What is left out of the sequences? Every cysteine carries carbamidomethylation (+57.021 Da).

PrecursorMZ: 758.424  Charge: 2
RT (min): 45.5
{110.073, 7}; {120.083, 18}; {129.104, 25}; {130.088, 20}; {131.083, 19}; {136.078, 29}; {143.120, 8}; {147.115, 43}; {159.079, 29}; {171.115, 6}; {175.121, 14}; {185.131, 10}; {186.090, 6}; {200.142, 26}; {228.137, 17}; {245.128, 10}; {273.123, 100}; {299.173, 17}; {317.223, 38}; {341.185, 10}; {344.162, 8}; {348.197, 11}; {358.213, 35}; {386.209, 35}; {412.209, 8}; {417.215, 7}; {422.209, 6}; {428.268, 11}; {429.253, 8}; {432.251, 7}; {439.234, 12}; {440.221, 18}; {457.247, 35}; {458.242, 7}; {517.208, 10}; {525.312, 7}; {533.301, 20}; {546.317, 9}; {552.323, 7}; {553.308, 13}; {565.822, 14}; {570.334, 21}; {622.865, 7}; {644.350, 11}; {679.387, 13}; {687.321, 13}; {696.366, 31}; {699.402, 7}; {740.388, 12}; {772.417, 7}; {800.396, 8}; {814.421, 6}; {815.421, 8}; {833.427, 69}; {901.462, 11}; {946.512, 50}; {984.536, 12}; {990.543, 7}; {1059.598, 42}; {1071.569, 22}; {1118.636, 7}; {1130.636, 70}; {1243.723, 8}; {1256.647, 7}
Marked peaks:
- 110.073: immonium H
- 129.104: y1-H2O
- 130.088: y1-NH3
- 131.083: a2
- 136.078: immonium Y
- 143.120: GI-CO internal
- 147.115: y1
- 159.079: b2
- 171.115: GI internal
- 185.131: IA internal
- 186.090: AN internal
- 200.142: NI-CO internal
- 228.137: NI internal
- 245.128: a3
- 273.123: b3
- 299.173: ANI internal
- 317.223: y3
- 358.213: a4
- 386.209: b4
- 417.215: y7++
- 429.253: a5
- 432.251: y4
- 439.234: b5-H2O
- 440.221: b5-NH3
- 457.247: b5
- 517.208: HYTD internal
- 533.301: y5
- 552.323: b6-H2O
- 553.308: b6-NH3
- 565.822: y10++
- 570.334: b6
- 679.387: y12++
- 696.366: y6
- 815.421: y7-H2O
- 833.427: y7
- 946.512: y8
- 1059.598: y9
- 1130.636: y10
- 1243.723: y11
- 1256.647: b12
Peptide matches:
  SANIALIHYTDGIK (near certain)
Chemical formula: C68H110N18O21
Intensity explained: 80%
Bonds covered: 12 of 13
Precursor neutral mass: 1514.833 Da
Order not shown by the fragments: S1-A2

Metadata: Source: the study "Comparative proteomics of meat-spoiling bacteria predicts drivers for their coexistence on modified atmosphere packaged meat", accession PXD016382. Recorded for this sample: material: bacterial cells; medium: meat simulation medium; time: exponential growth phase. Proteins were cut into peptides with trypsin. Instrument: Q Exactive HF-X, HCD.